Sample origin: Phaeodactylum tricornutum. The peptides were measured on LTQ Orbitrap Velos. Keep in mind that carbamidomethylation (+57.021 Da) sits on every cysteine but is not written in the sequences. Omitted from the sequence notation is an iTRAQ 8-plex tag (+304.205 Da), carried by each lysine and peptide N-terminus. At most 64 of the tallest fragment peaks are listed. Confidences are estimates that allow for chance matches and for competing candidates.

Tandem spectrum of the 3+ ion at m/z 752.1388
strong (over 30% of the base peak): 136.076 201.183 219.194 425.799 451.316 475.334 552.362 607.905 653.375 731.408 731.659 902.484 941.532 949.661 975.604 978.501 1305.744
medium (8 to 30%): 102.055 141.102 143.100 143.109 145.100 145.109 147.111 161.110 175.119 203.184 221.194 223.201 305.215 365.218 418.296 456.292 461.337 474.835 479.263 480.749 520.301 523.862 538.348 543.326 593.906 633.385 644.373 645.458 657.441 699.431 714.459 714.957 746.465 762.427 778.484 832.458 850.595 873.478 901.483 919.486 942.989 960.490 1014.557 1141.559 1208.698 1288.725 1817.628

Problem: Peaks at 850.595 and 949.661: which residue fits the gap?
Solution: Observed 99.066, residue mass 99.068, matched to valine (V).

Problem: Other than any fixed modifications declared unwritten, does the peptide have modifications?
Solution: No, there is none to report.

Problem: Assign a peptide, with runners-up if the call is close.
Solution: LKVPPAVNQFTK
How sure: 0.99
Other contenders: none

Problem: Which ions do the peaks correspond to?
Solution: 475.334 b3 2+, 949.661 b3, 653.375 y9 2+, 1305.744 y9, 451.316 y1, 425.799 b2 2+, 552.362 y2, 607.905 b6 2+, 941.532 y5, 850.595 b2, 699.431 y3, 418.296 b1, 657.441 b7 2+, 523.862 b4 2+, 305.215 intact tag, 365.218 internal VPPA, 479.263 internal PPAVN, 778.484 b9 2+, 644.373 y9-H2O 2+, 714.957 b8 2+ M+1, 746.465 p-NH3 3+, 1208.698 y8, 1288.725 y9-NH3, 714.459 b8 2+